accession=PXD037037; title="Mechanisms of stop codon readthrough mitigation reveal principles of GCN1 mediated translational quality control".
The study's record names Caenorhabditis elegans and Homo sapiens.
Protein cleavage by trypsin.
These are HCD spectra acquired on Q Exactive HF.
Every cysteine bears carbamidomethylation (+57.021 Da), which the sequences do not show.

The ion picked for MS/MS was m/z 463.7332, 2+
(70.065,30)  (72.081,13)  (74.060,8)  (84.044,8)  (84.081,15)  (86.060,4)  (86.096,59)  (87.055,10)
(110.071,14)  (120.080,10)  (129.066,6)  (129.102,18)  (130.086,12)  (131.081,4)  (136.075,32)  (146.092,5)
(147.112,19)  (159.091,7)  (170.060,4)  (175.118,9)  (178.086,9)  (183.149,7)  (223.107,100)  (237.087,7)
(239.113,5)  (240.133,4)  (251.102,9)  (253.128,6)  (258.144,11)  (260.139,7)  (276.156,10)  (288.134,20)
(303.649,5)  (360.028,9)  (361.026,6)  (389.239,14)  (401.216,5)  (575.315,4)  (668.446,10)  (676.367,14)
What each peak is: y(1) +K at 147.11 | y(2) +E at 276.16 | y(3) +L at 389.24 | y(4) +W at 575.32 | y(5) +T at 676.37 | b(2) +SY at 251.10 | y(1)-H2O at 129.10 | y(1)-NH3 at 130.09 | y(2)-H2O at 258.14 | a(2) at 223.11 | int TW-CO at 260.14 | int TW at 288.13 | int TWL at 401.22 | immonium T at 74.06 | immonium E-H2O at 84.04 | immonium K-NH3 at 84.08 | immonium L/I at 86.10 | immonium Y at 136.08 | immonium W at 159.09
Candidate peptides: {"SYTWLEK": "very high"}
Monoisotopic mass: 925.4545 Da | Precursor error: -2.9 ppm | Cleavages seen: 5 of 6 | Source protein: Distal membrane-arm assembly complex protein 2 (DMAC2, Q9NW81) | Location: 73-79 | Measured neutral mass: 925.452 Da